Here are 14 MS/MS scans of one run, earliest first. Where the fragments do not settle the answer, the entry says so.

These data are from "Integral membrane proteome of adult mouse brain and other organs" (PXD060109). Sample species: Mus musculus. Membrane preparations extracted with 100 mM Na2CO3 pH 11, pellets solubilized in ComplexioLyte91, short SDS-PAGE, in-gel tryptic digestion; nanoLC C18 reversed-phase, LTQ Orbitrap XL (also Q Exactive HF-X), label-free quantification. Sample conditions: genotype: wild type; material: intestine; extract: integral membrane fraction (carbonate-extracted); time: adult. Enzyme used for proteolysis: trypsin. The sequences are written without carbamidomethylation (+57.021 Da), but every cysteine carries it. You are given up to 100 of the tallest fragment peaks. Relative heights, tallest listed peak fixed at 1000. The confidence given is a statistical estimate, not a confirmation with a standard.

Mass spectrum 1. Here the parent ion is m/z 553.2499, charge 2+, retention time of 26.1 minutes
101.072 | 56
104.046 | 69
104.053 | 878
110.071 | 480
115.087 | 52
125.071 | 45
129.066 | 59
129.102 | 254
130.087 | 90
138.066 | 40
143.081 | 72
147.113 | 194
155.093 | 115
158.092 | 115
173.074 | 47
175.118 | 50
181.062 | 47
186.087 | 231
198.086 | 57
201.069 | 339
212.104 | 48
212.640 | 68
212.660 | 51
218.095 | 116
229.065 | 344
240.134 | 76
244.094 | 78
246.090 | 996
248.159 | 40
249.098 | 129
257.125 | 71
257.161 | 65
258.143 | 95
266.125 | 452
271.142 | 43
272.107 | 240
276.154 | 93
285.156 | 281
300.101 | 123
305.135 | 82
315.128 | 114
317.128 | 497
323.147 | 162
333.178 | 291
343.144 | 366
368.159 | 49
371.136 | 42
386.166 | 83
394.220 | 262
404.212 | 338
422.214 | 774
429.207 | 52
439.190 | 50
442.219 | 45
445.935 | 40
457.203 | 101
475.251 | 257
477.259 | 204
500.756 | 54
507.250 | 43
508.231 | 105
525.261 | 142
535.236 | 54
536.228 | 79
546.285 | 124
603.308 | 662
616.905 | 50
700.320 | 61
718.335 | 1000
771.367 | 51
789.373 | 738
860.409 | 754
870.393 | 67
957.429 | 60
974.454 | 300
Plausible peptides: unknown

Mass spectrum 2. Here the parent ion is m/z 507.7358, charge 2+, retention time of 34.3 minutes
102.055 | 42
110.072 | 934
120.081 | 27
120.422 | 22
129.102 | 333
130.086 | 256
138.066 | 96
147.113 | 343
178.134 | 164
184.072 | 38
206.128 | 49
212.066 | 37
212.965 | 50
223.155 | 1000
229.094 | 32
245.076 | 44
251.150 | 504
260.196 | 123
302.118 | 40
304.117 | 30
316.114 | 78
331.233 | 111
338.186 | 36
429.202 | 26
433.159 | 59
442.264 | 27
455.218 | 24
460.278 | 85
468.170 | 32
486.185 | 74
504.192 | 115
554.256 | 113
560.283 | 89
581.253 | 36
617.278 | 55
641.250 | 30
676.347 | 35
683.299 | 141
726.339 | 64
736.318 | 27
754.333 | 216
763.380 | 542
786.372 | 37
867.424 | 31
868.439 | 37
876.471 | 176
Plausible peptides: no reliable match
A peptide near this m/z would explain some peaks: HISTDEALK, charge 2, m/z 507.27; its peaks: y1 147.113, b2 251.150, y2 260.196, y3 331.233, y4 460.278, b5 554.256, y6 676.347, b6 683.299, b7 754.333, y7 763.380, b8 867.424, y8 876.471

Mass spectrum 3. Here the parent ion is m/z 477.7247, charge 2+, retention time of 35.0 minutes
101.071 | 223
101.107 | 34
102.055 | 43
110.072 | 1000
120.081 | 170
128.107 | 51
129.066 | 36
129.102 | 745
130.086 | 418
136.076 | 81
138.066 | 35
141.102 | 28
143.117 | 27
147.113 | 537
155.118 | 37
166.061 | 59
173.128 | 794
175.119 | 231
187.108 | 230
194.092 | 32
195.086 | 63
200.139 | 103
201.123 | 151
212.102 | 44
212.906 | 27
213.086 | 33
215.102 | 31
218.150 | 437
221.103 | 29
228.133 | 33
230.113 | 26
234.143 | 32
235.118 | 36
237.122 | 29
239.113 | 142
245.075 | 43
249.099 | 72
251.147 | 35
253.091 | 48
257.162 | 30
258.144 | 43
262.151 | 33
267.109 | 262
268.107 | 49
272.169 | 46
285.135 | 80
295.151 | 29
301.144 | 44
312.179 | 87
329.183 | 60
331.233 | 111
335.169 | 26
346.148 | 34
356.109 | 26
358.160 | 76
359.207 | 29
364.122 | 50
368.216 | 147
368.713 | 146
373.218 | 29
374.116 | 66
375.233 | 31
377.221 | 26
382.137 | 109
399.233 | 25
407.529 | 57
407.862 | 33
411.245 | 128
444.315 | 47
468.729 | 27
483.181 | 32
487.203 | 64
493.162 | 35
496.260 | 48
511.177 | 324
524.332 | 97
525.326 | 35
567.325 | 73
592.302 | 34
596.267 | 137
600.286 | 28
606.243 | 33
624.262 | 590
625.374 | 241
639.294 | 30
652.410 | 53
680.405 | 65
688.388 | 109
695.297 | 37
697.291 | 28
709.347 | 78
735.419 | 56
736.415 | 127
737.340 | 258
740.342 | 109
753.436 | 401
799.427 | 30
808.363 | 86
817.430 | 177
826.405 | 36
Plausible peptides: no reliable match
A peptide near this m/z would explain some peaks: HEDELLAK, charge 2, m/z 477.75; its peaks: y1 147.113, y2 218.150, b2 267.109, y3 331.233, b3 382.137, y4 444.315, b4 511.177, b5 624.262, y6 688.388, y7 817.430

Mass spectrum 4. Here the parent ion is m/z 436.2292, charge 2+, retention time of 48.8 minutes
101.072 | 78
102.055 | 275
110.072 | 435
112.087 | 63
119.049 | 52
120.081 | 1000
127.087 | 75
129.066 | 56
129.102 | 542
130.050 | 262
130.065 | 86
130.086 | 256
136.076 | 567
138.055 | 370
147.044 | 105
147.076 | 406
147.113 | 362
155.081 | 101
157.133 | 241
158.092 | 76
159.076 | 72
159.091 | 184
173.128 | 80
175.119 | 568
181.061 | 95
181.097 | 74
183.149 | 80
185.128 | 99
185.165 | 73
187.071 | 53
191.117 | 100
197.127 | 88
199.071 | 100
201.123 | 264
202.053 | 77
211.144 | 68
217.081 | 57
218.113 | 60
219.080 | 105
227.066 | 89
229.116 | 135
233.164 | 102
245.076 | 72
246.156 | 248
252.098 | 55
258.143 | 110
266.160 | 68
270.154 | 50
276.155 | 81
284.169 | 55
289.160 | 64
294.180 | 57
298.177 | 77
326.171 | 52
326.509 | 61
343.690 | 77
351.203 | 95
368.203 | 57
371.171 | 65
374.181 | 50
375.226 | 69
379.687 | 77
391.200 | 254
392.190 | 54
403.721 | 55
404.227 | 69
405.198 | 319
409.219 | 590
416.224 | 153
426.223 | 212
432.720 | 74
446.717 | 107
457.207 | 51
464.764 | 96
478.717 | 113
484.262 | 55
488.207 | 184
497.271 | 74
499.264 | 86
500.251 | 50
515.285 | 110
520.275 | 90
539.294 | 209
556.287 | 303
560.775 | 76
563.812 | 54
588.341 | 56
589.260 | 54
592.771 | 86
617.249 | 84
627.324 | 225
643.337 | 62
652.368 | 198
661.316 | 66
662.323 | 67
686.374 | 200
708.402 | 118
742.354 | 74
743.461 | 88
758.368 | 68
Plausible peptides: no peptide assigned

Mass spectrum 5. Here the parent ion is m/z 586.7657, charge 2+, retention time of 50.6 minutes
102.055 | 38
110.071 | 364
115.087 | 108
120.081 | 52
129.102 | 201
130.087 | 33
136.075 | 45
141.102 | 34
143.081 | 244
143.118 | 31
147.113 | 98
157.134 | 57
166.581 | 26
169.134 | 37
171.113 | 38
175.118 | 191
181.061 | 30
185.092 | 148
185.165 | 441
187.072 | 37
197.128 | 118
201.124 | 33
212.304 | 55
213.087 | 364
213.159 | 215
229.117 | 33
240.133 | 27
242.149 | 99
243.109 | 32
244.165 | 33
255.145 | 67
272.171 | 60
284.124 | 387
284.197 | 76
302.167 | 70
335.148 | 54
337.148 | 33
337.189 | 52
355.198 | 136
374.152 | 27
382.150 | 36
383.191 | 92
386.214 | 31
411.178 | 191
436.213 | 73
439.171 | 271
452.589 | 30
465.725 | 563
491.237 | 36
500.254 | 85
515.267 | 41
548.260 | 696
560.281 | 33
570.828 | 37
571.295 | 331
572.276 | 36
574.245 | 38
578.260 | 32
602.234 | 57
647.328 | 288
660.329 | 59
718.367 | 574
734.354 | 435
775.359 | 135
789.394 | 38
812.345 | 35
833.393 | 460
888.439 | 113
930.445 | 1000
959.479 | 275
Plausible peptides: none found

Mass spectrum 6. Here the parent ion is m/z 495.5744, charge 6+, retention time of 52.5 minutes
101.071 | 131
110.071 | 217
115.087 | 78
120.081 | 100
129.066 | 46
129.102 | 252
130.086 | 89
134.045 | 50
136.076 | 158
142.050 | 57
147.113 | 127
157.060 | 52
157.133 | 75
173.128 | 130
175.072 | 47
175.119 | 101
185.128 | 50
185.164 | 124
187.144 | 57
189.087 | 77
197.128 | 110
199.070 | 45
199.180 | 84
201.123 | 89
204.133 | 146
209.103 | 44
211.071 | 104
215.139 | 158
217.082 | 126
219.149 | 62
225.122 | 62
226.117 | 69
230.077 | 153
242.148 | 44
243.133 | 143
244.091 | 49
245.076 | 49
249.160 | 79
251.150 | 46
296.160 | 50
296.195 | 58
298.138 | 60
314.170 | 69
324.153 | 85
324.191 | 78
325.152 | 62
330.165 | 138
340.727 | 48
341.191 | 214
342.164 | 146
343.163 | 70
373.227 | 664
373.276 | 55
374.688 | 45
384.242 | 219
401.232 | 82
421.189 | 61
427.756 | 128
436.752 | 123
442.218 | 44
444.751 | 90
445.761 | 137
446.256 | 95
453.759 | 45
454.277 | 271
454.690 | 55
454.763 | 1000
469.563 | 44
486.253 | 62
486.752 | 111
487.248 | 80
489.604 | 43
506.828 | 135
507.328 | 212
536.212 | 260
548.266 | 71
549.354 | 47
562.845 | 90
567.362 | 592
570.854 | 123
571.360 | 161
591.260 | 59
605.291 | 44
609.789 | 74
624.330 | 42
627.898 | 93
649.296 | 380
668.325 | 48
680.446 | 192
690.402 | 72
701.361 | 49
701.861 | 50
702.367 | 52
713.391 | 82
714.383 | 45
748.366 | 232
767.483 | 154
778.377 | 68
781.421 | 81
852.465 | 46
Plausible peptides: unknown

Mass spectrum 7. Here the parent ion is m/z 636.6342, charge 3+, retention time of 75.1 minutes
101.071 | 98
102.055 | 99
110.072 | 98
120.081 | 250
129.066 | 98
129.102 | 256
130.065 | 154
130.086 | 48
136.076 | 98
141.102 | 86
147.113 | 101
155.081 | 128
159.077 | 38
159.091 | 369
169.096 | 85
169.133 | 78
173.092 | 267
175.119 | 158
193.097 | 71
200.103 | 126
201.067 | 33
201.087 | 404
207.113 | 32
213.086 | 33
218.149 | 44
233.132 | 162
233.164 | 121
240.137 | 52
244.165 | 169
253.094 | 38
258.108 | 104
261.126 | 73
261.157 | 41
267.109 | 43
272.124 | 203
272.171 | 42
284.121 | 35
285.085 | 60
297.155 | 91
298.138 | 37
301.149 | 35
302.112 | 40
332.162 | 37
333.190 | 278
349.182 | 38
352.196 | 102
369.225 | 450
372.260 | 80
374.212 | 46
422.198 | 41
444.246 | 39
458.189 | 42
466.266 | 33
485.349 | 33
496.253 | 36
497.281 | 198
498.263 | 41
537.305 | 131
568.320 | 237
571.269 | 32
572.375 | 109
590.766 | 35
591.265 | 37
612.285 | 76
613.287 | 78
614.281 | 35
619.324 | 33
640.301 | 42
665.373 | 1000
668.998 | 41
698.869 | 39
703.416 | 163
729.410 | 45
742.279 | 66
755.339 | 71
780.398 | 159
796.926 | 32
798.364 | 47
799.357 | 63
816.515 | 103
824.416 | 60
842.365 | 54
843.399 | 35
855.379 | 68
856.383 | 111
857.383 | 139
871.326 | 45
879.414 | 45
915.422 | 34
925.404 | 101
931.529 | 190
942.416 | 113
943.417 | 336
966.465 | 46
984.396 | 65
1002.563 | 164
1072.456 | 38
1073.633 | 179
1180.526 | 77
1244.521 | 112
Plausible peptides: no confident match
A peptide near this m/z would explain some peaks: AEAADLMSLKPK, charge 2, m/z 637.34; its peaks: y1 147.113, b2 201.087, y2 244.165, b3 272.124, y3 372.260, b5 458.189, b6 571.269, y5 572.375, y6 703.416, y8 931.529, y9 1002.563

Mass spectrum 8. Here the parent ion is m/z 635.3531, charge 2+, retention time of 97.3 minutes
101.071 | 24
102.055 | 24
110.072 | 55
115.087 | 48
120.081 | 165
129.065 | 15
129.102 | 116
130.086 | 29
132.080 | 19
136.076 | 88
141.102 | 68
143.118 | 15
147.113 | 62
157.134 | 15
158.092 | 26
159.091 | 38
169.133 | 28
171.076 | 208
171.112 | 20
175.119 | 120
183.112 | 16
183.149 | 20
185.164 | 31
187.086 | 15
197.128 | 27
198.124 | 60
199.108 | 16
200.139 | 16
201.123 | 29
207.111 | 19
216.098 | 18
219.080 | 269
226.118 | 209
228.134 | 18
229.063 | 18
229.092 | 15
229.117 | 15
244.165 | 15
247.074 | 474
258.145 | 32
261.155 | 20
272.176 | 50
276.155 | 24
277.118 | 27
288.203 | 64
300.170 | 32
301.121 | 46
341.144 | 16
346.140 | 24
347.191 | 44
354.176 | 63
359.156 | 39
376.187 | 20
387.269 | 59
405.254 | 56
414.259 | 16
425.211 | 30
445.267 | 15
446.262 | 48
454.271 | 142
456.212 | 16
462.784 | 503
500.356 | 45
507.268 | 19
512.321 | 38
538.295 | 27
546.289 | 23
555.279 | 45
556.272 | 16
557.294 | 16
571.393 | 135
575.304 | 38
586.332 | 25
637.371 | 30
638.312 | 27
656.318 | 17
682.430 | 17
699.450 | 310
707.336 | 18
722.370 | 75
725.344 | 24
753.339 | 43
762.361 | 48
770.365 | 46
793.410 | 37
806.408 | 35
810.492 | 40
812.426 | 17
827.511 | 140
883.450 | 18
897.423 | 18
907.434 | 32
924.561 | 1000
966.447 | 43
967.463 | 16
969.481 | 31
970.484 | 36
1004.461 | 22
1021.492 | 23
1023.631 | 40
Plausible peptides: not identified
A peptide near this m/z would explain some peaks: AVQHAMSVIGFSEEEIR, charge 3, m/z 634.99; its peaks: b2 171.112, y1 175.119, y2 288.203, b5 507.268, y4 546.289, b6 638.312, b7 725.344, y6 762.361, y8 966.447

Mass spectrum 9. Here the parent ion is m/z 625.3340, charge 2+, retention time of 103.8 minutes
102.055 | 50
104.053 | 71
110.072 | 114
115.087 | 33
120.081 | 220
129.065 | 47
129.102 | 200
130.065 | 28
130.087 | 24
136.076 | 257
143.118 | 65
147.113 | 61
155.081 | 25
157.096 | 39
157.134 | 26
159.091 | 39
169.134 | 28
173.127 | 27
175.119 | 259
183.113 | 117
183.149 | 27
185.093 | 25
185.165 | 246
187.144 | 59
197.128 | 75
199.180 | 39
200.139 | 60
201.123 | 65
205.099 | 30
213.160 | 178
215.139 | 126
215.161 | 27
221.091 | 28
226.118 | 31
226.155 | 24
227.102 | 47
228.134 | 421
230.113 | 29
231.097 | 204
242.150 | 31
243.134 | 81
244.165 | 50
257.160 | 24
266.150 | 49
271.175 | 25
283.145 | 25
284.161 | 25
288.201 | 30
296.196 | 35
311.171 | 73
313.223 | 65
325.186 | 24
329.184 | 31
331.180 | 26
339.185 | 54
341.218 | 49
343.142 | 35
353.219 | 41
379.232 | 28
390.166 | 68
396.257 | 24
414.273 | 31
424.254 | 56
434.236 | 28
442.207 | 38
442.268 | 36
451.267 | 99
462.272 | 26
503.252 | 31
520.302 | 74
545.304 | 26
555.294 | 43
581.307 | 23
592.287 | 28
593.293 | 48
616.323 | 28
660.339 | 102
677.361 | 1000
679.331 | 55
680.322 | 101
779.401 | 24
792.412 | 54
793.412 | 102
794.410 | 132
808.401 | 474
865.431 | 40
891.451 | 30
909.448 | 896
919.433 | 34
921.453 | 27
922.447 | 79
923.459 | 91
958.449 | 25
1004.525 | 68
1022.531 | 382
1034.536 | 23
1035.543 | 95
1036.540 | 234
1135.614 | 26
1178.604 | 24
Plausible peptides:
  AGVLTMPEYLR 0.99
Fragment ions:
102.055	immonium E
104.053	immonium M
129.065	b2
129.102	internal GV-28
136.076	immonium Y
157.096	internal GV
175.119	y1
185.165	internal VL-28
187.144	internal LT-28
197.128	internal LT-18
200.139	a3
213.160	internal VL
215.139	internal LT
227.102	internal PE
228.134	b3
271.175	y2-17
288.201	y2
313.223	a4
339.185	y5^2
341.218	b4
390.166	internal PEY
414.273	a5
424.254	b5-18
434.236	y3-17
442.268	b5
451.267	y3
503.252	y8-17^2
555.294	b6-18
581.307	y10-17^2
616.323	prec-18^2
660.339	y5-17
677.361	y5
808.401	y6
909.448	y7
1004.525	y8-18
1022.531	y8

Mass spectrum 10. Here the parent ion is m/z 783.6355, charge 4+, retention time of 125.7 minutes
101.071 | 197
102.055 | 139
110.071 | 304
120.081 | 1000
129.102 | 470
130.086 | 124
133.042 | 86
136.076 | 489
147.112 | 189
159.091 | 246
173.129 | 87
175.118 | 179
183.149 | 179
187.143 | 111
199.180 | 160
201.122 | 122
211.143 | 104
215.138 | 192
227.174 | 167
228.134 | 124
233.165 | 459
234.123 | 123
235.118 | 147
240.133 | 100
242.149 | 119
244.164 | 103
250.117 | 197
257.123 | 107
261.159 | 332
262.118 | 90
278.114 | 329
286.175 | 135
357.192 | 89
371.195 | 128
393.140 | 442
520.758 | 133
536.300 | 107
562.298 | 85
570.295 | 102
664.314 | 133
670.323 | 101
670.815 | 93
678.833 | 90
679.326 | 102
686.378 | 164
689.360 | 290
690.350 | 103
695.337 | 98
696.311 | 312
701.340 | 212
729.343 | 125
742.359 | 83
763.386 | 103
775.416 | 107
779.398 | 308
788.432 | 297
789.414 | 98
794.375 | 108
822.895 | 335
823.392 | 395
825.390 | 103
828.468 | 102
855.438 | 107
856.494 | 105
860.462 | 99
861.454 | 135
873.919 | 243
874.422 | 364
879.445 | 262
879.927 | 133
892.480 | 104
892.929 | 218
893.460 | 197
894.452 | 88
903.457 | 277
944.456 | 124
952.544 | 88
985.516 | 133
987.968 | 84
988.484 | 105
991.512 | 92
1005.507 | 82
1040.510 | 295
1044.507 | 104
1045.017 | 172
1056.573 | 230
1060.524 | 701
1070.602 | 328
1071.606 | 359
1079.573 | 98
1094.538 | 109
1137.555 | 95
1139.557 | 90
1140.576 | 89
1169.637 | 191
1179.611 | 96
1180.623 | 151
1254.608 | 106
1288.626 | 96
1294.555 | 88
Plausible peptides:
  QKFFHAIMNQEIGWFDVHDVGELNTR 0.90
Fragment ions:
101.071	a1
102.055	immonium E
110.071	immonium H
120.081	b2-18^2
159.091	immonium W
175.118	y1
240.133	b2-17
357.192	internal IGW
371.195	b6-18^2
520.758	y9^2
570.295	y10^2
678.833	b11-18^2
679.326	b11-17^2
689.360	y6
701.340	y12^2
742.359	b6-17
788.432	y7
794.375	y13^2
822.895	y14^2
823.392	y14^2+i
855.438	b7-17
879.445	y15^2
903.457	y8
985.516	b8-18
987.968	b16-18^2
1040.510	y9
1044.507	prec^3
1254.608	y11

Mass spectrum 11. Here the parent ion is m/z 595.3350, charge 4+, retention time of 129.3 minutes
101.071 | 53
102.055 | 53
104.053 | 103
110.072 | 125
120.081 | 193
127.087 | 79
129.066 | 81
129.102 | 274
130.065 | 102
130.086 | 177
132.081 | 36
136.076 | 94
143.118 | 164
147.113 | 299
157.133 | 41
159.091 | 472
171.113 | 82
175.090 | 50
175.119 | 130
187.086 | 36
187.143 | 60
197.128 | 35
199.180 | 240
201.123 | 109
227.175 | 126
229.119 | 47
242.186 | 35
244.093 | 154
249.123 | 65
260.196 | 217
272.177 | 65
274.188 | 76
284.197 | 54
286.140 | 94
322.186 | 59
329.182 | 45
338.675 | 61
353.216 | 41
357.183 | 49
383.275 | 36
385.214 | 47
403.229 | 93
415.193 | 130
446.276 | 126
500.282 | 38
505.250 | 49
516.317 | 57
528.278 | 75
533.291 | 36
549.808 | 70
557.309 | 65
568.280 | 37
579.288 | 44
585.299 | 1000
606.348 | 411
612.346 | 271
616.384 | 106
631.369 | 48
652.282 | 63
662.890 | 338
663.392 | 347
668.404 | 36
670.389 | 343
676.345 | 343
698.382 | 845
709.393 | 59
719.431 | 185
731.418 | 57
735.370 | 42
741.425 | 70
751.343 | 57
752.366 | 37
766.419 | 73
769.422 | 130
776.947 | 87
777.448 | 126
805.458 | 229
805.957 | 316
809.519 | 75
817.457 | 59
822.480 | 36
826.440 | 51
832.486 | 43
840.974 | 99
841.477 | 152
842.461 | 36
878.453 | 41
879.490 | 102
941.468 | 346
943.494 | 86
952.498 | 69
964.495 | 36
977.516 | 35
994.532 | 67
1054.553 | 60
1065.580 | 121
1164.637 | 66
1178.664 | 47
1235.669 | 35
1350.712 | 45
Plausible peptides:
  REELGLAGDLILRPNNGIWIK as its M+1 isotope 0.90
Fragment ions:
102.055	immonium E
129.102	y1-18
130.086	y1-17
147.113	y1
159.091	immonium W
242.186	y2-18
244.093	internal AGD
260.196	y2
284.197	internal LGL
286.140	internal GDL
383.275	internal ILR
385.214	b7^2
415.193	b3
446.276	y3
500.282	a4
528.278	b4
585.299	b5
616.384	y5
670.389	a6
698.382	b6
741.425	a7
769.422	b7
826.440	b8
941.468	b9
1054.553	b10

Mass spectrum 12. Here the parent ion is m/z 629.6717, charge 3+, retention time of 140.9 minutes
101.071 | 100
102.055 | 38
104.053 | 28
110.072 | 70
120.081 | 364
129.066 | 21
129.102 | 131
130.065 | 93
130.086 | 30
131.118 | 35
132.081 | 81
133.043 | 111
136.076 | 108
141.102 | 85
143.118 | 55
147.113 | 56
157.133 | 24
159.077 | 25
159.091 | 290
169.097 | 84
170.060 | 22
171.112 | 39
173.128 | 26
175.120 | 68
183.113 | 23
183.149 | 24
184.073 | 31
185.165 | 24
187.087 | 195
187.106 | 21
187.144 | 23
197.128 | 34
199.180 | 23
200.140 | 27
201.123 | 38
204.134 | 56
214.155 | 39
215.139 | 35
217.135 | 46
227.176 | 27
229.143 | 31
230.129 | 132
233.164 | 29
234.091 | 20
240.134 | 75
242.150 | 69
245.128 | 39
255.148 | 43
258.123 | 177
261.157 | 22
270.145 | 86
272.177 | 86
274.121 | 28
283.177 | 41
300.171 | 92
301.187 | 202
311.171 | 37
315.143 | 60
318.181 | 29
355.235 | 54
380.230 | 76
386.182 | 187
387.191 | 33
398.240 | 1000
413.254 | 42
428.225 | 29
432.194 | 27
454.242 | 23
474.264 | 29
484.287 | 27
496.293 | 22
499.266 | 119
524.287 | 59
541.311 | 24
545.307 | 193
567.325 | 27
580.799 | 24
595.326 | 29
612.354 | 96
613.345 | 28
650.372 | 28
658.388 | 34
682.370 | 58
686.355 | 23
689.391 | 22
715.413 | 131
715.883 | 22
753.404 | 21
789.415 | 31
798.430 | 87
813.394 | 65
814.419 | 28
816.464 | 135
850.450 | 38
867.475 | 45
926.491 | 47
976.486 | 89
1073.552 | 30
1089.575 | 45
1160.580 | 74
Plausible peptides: not identified

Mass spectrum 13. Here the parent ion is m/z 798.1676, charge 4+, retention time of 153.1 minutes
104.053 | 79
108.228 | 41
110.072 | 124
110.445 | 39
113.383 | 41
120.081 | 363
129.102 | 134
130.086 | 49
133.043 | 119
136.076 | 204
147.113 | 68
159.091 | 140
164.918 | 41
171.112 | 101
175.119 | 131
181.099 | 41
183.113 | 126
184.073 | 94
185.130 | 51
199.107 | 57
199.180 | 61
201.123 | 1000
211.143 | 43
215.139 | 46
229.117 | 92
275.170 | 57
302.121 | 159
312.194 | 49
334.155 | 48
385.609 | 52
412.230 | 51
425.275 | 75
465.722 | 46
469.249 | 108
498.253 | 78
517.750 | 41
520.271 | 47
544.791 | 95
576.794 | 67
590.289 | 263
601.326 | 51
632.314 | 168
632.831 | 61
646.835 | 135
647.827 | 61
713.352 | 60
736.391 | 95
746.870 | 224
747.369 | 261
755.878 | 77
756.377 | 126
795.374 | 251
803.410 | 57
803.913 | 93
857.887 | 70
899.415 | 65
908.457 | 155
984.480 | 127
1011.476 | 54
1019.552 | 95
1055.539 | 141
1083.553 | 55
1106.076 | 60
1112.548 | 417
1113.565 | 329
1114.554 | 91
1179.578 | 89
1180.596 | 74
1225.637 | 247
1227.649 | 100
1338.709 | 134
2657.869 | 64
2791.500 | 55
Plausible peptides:
  DLPTLLIHGSEACLMSLIIGFLYYGHGAK 0.90
Fragment ions:
104.053	immonium M
110.072	immonium H
120.081	immonium F
129.102	y1-18
130.086	y1-17
133.043	immonium C(cam)
136.076	immonium Y
147.113	y1
171.112	internal IG
199.107	internal PT
201.123	a2
211.143	internal LP
215.139	internal TL
229.117	b2
275.170	y3
412.230	y4
425.275	internal LPTL
469.249	y5
632.314	y6
795.374	y7
908.457	y8
1055.539	y9
1112.548	y10
1225.637	y11
1338.709	y12

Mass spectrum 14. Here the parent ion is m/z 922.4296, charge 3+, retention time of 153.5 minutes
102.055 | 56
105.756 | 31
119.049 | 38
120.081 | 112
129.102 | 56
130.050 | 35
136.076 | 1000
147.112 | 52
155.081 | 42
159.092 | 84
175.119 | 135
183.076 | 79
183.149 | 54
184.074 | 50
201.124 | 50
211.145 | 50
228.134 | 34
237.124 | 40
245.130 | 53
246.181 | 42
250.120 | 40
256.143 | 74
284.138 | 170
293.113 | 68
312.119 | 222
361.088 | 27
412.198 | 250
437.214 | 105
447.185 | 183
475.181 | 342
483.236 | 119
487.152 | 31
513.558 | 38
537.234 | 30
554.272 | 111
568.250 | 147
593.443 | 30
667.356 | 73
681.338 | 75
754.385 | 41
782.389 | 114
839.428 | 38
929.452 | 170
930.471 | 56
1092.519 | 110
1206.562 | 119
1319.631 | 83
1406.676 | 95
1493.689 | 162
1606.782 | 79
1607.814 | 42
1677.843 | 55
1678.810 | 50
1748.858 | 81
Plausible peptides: no reliable match